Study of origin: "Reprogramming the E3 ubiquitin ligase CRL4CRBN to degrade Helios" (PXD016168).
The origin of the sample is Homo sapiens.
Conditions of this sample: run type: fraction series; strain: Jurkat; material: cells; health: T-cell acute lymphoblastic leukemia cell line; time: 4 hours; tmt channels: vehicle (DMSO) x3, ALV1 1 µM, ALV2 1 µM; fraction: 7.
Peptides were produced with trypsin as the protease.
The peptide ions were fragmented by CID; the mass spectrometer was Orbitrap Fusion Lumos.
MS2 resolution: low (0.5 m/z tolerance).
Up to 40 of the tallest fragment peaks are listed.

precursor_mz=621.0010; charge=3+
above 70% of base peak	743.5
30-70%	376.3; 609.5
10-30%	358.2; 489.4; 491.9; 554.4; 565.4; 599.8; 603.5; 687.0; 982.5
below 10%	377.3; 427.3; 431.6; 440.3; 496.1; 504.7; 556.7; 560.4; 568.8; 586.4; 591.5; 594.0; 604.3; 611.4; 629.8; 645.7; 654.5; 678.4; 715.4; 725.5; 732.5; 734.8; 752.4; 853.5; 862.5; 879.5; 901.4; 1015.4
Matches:
#1 (+229.16)-QPVGNQEM(+15.99)ENLK(+229.16) - very high
Modified residues: a TMT 6/10/11-plex tag on the N-terminus, oxidation on M8 and a TMT 6/10/11-plex tag on K12
Precursor error: -0.3 ppm
Share of listed intensity explained: 77%
Bond coverage: 10 of 11
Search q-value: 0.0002
Order not fixed by the main ion series: P2-V3
Fragment assignments: {"376.3": "y1+", "489.4": "y2+", "603.5": "y3+", "732.5": "y4+", "879.5": "y5+", "440.3": "y5++", "504.7": "y6++", "568.8": "y7++", "654.5": "y9++", "752.4": "y11++", "554.4": "b3+", "611.4": "b4+", "725.5": "b5+", "853.5": "b6+", "982.5": "b7+", "491.9": "b7++", "565.4": "b8++", "629.8": "b9++", "687.0": "b10++", "743.5": "b11++", "586.4": "y3-NH3+", "715.4": "y4-NH3+", "358.2": "b1+ or y1-H2O+", "377.3": "y1+ M+1", "604.3": "y3+ M+1"}